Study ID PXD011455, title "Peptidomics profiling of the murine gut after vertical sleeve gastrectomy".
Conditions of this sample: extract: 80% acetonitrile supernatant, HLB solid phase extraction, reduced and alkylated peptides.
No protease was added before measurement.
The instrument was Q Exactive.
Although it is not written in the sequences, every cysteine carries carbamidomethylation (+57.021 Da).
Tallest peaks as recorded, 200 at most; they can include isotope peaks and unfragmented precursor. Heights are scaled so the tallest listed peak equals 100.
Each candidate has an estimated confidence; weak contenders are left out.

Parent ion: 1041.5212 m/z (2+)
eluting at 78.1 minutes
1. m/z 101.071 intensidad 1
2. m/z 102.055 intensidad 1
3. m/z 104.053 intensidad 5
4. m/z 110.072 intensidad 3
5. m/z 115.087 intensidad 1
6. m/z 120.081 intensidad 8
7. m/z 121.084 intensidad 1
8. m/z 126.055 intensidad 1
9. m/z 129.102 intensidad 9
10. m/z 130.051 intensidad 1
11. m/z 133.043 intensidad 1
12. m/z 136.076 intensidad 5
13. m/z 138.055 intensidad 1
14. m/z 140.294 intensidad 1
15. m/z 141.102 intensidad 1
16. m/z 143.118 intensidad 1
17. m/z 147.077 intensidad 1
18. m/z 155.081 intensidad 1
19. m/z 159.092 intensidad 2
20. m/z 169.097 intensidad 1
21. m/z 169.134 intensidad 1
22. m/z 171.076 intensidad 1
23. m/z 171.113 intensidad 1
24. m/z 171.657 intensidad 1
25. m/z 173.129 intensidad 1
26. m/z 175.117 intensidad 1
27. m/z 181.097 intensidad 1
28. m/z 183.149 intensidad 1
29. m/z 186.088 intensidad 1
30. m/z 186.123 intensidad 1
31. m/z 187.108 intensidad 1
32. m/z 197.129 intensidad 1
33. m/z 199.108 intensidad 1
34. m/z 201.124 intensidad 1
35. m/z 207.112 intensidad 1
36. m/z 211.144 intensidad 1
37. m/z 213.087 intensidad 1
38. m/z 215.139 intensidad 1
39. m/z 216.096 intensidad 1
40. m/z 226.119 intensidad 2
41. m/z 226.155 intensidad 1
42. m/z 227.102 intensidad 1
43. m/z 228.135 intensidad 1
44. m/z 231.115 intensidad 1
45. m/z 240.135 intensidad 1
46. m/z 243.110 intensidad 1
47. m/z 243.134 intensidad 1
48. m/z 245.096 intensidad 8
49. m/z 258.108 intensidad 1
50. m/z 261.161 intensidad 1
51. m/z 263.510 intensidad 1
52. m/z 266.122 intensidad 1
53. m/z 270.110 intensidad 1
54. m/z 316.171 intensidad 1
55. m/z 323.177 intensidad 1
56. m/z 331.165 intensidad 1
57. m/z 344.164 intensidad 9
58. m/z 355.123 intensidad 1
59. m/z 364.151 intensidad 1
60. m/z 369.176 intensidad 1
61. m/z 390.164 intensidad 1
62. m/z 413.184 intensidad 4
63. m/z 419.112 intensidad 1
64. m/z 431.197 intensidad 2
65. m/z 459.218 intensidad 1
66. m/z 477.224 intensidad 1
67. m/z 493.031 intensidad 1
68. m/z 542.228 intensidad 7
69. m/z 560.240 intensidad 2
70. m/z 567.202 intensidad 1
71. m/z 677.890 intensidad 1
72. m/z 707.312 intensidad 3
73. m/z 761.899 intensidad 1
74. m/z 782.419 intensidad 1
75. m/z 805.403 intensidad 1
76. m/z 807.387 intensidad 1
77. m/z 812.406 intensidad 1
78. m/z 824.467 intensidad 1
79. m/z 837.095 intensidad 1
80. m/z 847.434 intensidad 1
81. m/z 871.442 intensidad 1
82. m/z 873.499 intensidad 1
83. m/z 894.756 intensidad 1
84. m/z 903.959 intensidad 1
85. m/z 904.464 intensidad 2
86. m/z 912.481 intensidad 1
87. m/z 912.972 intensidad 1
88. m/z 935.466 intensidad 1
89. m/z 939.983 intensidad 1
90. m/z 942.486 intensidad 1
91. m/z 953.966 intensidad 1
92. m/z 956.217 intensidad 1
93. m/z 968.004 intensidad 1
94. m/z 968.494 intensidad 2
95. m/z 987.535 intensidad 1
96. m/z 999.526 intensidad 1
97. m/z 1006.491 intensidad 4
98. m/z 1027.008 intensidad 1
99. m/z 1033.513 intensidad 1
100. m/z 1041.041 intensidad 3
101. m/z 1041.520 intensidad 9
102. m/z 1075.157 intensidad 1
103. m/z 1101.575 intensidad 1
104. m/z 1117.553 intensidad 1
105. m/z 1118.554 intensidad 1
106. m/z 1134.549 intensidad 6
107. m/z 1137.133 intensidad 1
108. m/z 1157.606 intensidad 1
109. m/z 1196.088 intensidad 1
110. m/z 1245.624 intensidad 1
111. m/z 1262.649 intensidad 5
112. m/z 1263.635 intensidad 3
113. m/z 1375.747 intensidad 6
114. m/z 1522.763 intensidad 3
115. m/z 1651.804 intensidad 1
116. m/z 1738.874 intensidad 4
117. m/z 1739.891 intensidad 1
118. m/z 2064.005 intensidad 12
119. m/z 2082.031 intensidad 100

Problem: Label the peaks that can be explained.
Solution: y_3 at 390.16 | y_7 at 935.47 | y_8 at 1006.49 | y_9 at 1134.55 | y_10 at 1262.65 | y_11 at 1375.75 | y_12++ at 761.90 | y_14 at 1738.87 | b_2 at 245.10 | b_3 at 344.16 | b_4 at 431.20 | b_5 at 560.24 | b_6 at 707.31 | b_13++ at 782.42 | b_15++ at 903.96 | b_16++ at 968.00 | y_1-H2O at 130.05 | y_2-H2O at 258.11 | y_10-NH3 at 1245.62 | b_4-H2O at 413.18 | b_5-H2O at 542.23 | a_3 at 316.17 | precursor++ at 1041.52 | precursor at 2082.03 | int(SEF) at 364.15 | imm. Q at 101.07 | imm. E at 102.06 | imm. M at 104.05 | imm. F at 120.08 | imm. F iso1 at 121.08 | y_14 iso1 at 1739.89

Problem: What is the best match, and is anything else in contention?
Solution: [Acetyl]-AMVSEFLKQARFLENQE
Probability correct: 99%

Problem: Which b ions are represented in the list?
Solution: b2, b3, b4, b5, b6, b13, b15 and b16.